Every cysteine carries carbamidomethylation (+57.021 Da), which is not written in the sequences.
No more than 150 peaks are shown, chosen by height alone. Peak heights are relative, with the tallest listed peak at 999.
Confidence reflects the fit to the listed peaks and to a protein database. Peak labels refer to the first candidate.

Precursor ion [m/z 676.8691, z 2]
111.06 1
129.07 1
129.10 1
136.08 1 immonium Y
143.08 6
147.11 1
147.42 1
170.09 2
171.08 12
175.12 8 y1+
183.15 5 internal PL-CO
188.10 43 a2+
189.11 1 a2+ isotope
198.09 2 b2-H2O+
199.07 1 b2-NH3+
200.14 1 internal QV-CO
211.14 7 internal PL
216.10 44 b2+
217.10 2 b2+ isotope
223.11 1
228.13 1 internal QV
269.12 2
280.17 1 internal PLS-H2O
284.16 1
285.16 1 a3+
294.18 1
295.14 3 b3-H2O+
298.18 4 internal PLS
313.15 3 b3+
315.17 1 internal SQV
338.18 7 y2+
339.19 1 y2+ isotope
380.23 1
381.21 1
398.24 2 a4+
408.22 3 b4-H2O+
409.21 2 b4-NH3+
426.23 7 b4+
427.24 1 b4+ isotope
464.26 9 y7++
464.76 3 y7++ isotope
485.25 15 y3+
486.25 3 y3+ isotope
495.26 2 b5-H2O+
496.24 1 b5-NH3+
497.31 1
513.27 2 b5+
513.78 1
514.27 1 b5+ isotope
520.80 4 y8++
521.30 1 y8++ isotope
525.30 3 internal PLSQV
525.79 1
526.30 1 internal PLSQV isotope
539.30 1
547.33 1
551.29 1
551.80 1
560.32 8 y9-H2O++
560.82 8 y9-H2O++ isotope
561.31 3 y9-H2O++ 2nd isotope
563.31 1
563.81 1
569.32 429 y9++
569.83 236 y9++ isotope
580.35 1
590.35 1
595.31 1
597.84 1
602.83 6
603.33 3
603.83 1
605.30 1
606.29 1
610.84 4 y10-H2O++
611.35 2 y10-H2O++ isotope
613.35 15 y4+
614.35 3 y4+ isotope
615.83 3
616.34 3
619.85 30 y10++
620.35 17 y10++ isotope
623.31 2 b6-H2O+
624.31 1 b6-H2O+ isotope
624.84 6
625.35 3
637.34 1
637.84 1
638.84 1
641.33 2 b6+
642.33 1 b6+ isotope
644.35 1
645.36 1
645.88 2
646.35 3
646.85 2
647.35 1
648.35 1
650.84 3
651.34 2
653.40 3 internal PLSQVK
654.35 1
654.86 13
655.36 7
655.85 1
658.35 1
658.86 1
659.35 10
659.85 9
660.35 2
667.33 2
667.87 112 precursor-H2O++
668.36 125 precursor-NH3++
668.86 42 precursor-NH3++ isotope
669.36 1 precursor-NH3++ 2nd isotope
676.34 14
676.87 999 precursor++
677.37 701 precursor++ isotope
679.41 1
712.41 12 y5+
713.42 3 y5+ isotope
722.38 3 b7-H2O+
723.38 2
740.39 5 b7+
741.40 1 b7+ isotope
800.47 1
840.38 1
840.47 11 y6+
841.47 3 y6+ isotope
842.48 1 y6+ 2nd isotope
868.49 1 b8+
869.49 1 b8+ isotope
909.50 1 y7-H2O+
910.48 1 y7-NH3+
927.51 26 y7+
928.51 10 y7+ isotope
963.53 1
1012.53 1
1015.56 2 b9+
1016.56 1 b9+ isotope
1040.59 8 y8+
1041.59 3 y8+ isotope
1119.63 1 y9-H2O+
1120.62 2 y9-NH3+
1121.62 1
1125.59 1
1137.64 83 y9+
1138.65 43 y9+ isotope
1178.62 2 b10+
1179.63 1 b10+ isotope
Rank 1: NTPLSQVKFYR, 0.99
Chemical formula: C62H97N17O17
Monoisotopic mass: 1351.7248 Da
Mass error: -0.9 ppm
Intensity explained: 96%
Bond coverage: 10 of 10
Observed mass: 1351.724 Da

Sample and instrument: Fragmentation was done with HCD. Material: synthetic peptides.